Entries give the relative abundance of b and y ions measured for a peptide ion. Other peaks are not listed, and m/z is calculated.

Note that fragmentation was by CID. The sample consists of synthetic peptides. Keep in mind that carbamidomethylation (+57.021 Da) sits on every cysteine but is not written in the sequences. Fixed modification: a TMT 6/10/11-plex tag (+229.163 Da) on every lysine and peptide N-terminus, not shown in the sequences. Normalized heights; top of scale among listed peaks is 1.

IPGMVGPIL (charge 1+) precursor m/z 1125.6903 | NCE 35
343.254:0.070 <b1+>
399.260:0.030 <y4+>
497.328:0.040 <b3+>
498.329:0.030 <y5+>
628.369:0.200 <b4+>
629.369:0.020 <y6+>
727.437:0.340 <b5+>
783.443:1.000 <y8+>
784.459:0.240 <b6+>
881.512:0.030 <b7+>
994.596:0.280 <b8+>

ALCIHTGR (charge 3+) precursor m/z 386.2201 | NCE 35
175.119:0.160 <y1+>
232.140:0.150 <y2+>
235.627:0.340 <y4++>
292.169:0.090 <y5++>
301.207:0.130 <b1+>
333.188:1.000 <y3+>
372.185:0.440 <y6++>
412.736:0.360 <b5++>
414.291:0.320 <b2+>
428.727:0.070 <y7++>
463.260:0.170 <b6++>
470.247:0.960 <y4+>
491.771:0.100 <b7++>
574.322:0.700 <b3+>
583.331:0.140 <y5+>
687.406:0.480 <b4+>
743.362:0.020 <y6+>

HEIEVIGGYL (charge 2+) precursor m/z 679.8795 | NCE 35
295.165:0.091 <y2+>
352.187:0.015 <y3+>
409.208:0.076 <y4+>
419.237:0.182 <b5++>
475.779:0.121 <b6++>
496.272:0.015 <b2+>
504.290:0.227 <b7++>
522.292:0.136 <y5+>
532.801:1.000 <b8++>
609.356:0.061 <b3+>
614.332:0.909 <b9++>
621.361:0.045 <y6+>
738.398:0.076 <b4+>
750.403:0.030 <y7+>
837.467:0.303 <b5+>
950.551:0.394 <b6+>
1007.572:0.076 <b7+>
1064.594:0.227 <b8+>

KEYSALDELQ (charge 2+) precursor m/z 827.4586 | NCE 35
519.305:0.090 <b5++>
575.847:0.110 <b6++>
587.428:0.020 <b1+>
633.361:1.000 <b7++>
688.351:0.020 <y6+>
697.882:0.980 <b8++>
716.471:0.030 <b2+>
754.424:0.460 <b9++>
879.534:0.030 <b3+>
966.566:0.030 <b4+>
1037.603:0.040 <b5+>
1150.687:0.040 <b6+>
1265.714:0.040 <b7+>
1394.757:0.040 <b8+>
1507.841:0.030 <b9+>

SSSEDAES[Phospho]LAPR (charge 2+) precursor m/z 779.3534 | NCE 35
272.172:0.250 <y2+>
317.202:0.030 <b1+>
343.209:0.160 <y3+>
376.671:0.110 <y6++>
404.234:0.020 <b2+>
456.293:0.210 <y4+>
469.703:0.020 <y8++>
491.266:0.030 <b3+>
577.740:0.030 <y10++>
620.309:0.150 <b4+>
621.256:0.060 <y11++>
623.291:0.120 <y5+>
735.336:1.000 <b5+>
752.334:0.080 <y6+>
806.373:0.050 <b6+>
823.371:0.290 <y7+>
935.416:0.170 <b7+>
938.398:0.060 <y8+>
1067.441:0.030 <y9+>
1102.414:0.010 <b8+>
1154.473:0.030 <y10+>
1215.498:0.010 <b9+>
1241.505:0.030 <y11+>
1286.535:0.370 <b10+>
1383.588:0.060 <b11+>

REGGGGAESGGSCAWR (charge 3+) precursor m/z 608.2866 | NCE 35
175.119:0.050 <y1+>
193.639:0.020 <b1++>
258.161:0.070 <b2++>
286.671:0.030 <b3++>
296.637:0.030 <y4++>
315.182:0.020 <b4++>
340.153:0.030 <y5++>
343.693:0.020 <b5++>
361.198:0.150 <y2+>
368.663:0.010 <y6++>
372.204:0.180 <b6++>
386.271:0.040 <b1+>
397.174:0.030 <y7++>
407.722:0.290 <b7++>
432.235:0.210 <y3+>
440.690:0.050 <y8++>
472.243:1.000 <b8++>
505.211:0.020 <y9++>
515.759:0.390 <b9++>
540.730:0.030 <y10++>
544.270:0.360 <b10++>
569.241:0.020 <y11++>
572.781:0.230 <b11++>
592.266:0.300 <y4+>
597.751:0.040 <y12++>
616.297:0.110 <b12++>
626.262:0.020 <y13++>
629.357:0.020 <b4+>
654.773:0.010 <y14++>
679.298:0.200 <y5+>
686.378:0.170 <b5+>
696.312:0.350 <b13++>
719.294:0.040 <y15++>
731.831:0.530 <b14++>
736.320:0.320 <y6+>
743.400:0.080 <b6+>
793.341:0.670 <y7+>
814.437:0.130 <b7+>
824.870:0.500 <b15++>
880.373:0.800 <y8+>
943.479:0.110 <b8+>
1009.416:0.130 <y9+>
1030.511:0.020 <b9+>
1080.453:0.020 <y10+>
1087.533:0.020 <b10+>
1137.474:0.010 <y11+>
1194.496:0.010 <y12+>
1308.539:0.040 <y14+>
1462.654:0.020 <b14+>

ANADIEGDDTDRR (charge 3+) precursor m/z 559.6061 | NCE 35
166.114:0.190 <y2++>
175.119:0.100 <y1+>
223.627:0.030 <y3++>
274.151:0.280 <y4++>
301.207:0.010 <b1+>
331.220:0.410 <y2+>
389.178:0.040 <y6++>
415.250:0.040 <b2+>
417.689:0.320 <y7++>
446.247:0.020 <y3+>
482.210:0.140 <y8++>
486.287:0.060 <b3+>
538.752:1.000 <y9++>
547.295:0.050 <y4+>
601.314:0.420 <b4+>
631.784:0.020 <y11++>
662.322:0.010 <y5+>
688.805:0.030 <y12++>
714.398:0.050 <b5+>
751.850:0.080 <b12++>
843.441:0.080 <b6+>
900.462:0.010 <b7+>
963.413:0.040 <y8+>
1015.489:0.080 <b8+>
1130.516:0.060 <b9+>

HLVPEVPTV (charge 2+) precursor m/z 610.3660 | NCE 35
219.134:0.020 <y2+>
316.187:0.490 <y3+>
403.242:0.020 <b5++>
415.255:0.040 <y4+>
452.776:0.090 <b6++>
480.313:0.010 <b2+>
501.303:0.050 <b7++>
551.827:0.100 <b8++>
579.382:0.440 <b3+>
641.350:0.340 <y6+>
805.477:0.040 <b5+>
904.545:1.000 <b6+>

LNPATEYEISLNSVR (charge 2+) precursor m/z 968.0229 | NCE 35
343.254:0.200 <b1+>
361.219:0.020 <y3+>
457.297:0.510 <b2+>
475.262:0.040 <y4+>
554.350:0.050 <b3+>
588.346:0.040 <y5+>
625.387:0.130 <b4+>
675.378:0.170 <y6+>
691.352:0.020 <y12++>
726.435:0.120 <b5+>
739.878:0.010 <y13++>
788.462:0.320 <y7+>
855.477:0.260 <b6+>
917.505:0.190 <y8+>
1018.541:0.120 <b7+>
1080.568:0.330 <y9+>
1147.583:0.340 <b8+>
1209.611:0.160 <y10+>
1260.667:0.190 <b9+>
1310.659:0.240 <y11+>
1347.699:0.080 <b10+>
1381.696:0.090 <y12+>
1460.783:0.110 <b11+>
1478.749:1.000 <y13+>
1574.826:0.080 <b12+>
1592.792:0.550 <y14+>
1661.858:0.040 <b13+>
1760.927:0.080 <b14+>